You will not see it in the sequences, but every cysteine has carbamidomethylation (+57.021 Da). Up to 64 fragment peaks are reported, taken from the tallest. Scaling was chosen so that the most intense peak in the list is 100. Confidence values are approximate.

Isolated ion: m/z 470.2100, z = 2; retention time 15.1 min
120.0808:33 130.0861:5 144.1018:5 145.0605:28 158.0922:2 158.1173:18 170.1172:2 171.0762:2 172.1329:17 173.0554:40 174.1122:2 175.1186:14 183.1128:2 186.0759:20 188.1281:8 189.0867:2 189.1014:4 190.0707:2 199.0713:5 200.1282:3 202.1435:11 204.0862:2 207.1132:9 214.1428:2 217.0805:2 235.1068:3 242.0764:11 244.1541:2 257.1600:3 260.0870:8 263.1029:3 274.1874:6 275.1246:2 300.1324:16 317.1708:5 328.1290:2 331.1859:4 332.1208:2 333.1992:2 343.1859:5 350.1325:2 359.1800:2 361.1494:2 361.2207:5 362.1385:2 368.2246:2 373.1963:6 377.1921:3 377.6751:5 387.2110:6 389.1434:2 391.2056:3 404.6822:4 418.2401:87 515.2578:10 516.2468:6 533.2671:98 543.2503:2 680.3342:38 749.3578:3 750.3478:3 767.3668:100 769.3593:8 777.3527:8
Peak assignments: 120.0808 -> immonium F; 145.0605 -> a1; 158.0922 -> y1-NH3; 173.0554 -> b1; 175.1186 -> y1; 207.1132 -> internal-SF-CO; 235.1068 -> internal-SF; 242.0764 -> b2-H2O; 257.1600 -> y2-NH3; 260.0870 -> b2; 263.1029 -> internal-FD; 274.1874 -> y2; 332.1208 -> internal-SFD-H2O; 350.1325 -> internal-SFD; 361.2207 -> y3; 389.1434 -> b3-H2O; 418.2401 -> y4; 515.2578 -> y5-H2O; 533.2671 -> y5; 680.3342 -> y6; 749.3578 -> y7-H2O; 750.3478 -> y7-NH3; 767.3668 -> y7
Sequences that fit: {"(carb)-ESFDGSVR": "high"}
Elemental formula: C38H58N12O16
Explained intensity: 71%
Backbone bonds with an ion: 7 of 7
Taxon: Homo sapiens
Neutral mass: 938.405 Da
Order taken from the database: none

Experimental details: Taxonomy: Homo sapiens. Experimental condition: run type: fraction series; strain: HEK293; material: cells; fraction: 03. Proteins were proteolysed with trypsin. Ions fragmented via HCD.